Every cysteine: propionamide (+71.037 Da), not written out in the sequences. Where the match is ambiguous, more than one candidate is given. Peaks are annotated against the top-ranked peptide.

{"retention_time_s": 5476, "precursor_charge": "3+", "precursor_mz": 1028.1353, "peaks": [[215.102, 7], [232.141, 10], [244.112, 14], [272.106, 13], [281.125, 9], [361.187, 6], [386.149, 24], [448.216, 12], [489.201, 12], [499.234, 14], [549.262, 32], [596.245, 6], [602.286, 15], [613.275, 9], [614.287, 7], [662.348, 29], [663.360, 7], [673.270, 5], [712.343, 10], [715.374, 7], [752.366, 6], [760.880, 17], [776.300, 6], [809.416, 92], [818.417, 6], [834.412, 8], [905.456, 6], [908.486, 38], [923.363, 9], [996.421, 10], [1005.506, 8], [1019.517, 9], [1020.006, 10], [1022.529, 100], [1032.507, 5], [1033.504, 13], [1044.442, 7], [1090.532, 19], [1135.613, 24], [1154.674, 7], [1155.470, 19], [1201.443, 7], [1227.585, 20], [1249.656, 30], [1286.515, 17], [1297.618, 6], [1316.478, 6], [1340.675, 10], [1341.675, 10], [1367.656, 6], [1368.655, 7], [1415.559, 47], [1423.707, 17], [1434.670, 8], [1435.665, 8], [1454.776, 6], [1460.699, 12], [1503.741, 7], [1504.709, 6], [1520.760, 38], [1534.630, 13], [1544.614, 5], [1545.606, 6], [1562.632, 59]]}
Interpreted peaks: 232.141 [y2], 361.187 [y3], 448.216 [y4], 549.262 [y5], 662.348 [y6], 809.416 [y7], 908.486 [y8], 1022.529 [y9], 1135.613 [y10], 1249.656 [y11], 1423.707 [y12], 1520.760 [y13], 760.880 [y13++], 834.412 [y14++], 215.102 [b2], 1155.470 [b9], 1286.515 [b10], 1415.559 [b11], 1562.632 [b12], 1005.506 [y9-NH3], 1503.741 [y13-NH3], 752.366 [y13-NH3++], 1544.614 [b12-H2O], 1545.606 [b12-NH3], 1534.630 [a12], 244.112 [internal PC-CO], 272.106 [internal PC], 386.149 [internal PCN], 499.234 [internal PCNI], 613.275 [internal PCNIN], 712.343 [internal PCNINV]
Proposed peptide: VDYDFSYHQMEFPCNINVFITSEGR [0.99]
Modifications: only the fixed ones
Elemental formula: C138H196N34O43S2
Calculated monoisotopic mass: 3081.3637 Da
Cleavages seen: 16 of 24
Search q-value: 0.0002

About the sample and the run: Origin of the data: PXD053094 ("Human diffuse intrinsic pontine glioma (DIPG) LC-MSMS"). Species of origin: Homo sapiens. Sample details: material: anti-Flag immunoprecipitate from whole-cell lysate; extract: Flag affinity pull-down, SDS-PAGE gel bands. Digestion enzyme: trypsin. Instrument and fragmentation method: Q Exactive HF, HCD.